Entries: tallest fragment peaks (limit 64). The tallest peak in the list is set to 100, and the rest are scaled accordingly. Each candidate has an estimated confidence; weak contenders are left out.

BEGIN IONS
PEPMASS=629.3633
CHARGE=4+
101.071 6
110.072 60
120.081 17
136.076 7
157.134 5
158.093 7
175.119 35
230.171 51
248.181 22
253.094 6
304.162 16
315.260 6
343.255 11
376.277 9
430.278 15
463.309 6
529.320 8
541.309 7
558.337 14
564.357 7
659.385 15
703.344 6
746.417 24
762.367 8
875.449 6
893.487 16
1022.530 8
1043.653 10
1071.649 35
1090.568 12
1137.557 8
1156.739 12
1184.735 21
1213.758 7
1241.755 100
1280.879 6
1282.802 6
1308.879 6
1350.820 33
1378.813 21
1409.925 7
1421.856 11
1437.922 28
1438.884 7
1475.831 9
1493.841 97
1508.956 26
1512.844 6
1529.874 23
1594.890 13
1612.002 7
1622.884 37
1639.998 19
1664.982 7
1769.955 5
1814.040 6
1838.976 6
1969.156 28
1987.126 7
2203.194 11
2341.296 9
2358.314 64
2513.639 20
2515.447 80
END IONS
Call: (tmt)-LK(tmt)NK(tmt)HEAMITDLEER
Estimated probability: 99%
Modified residues: a TMT 6/10/11-plex tag on the N-terminus, a TMT 6/10/11-plex tag on K2 and a TMT 6/10/11-plex tag on K4
Chemical formula: C101[13C]12H191N26[15N]3O32S
Precursor mass error: -0.1 ppm
Intensity explained: 27%
Bonds covered: 9 of 14
Protein match: Myosin-9 (MYH9, P35579)
Residues: 1021-1035
Protein's organism: Homo sapiens
Observed mass: 2513.424 Da
Stretches of unproven order: K2-H5, T10-D11, L12-E13
What each peak is: 110.072 (H immonium), 158.093 (y1-NH3), 175.119 (y1), 230.171 (tag ion), 304.162 (y2), 315.260 (a1), 343.255 (b1), 762.367 (y6), 875.449 (y7), 1280.879 (a5), 1308.879 (b5), 1409.925 (a6), 1437.922 (b6), 1508.956 (b7), 1612.002 (a8), 1639.998 (b8), 1969.156 (b11)

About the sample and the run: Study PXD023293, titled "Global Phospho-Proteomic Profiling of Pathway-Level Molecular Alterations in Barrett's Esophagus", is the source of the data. The biological material was derived from Homo sapiens. Sample conditions: material: esophageal biopsy; multiplexed: Barrett's esophagus, paired adjacent normal and non-Barrett's control biopsies. Enzymatic digestion was performed using trypsin. Measured on Q Exactive HF-X. Charge deconvolution was applied to those fragments whose charge was readable.